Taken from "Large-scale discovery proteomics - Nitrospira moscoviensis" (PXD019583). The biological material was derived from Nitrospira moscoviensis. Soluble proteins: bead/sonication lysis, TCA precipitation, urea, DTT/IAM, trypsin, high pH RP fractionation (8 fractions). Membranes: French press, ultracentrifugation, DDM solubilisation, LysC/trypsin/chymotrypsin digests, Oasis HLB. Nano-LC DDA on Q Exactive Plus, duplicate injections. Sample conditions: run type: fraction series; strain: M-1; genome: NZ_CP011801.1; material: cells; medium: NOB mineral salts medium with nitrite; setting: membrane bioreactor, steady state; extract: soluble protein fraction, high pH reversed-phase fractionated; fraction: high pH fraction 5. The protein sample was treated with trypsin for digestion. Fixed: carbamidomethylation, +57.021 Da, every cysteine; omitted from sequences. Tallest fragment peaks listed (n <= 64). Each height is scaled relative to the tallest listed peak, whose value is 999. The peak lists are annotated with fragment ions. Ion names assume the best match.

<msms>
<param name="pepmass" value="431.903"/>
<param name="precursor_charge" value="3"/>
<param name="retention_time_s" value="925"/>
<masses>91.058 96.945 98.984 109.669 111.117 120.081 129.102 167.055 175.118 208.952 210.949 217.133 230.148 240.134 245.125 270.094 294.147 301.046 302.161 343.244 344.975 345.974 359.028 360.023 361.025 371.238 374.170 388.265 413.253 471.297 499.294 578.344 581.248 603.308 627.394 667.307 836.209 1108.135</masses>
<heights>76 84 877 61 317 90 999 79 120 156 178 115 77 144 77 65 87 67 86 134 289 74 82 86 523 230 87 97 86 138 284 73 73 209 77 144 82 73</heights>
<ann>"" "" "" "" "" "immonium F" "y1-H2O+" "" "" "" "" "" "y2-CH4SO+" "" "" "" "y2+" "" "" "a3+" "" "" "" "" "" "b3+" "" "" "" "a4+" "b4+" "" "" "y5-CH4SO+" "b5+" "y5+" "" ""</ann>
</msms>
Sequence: RTLQKPFEM[Oxidation]K
Probability correct: 0.90
Competing matches: none in contention
Chemical formula: C57H96N16O16S
Calculated mass: 1292.6911 Da
Share of listed intensity explained: 37%
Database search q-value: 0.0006
Stretches of unproven order: R1-L3, P6-E8, M9-K10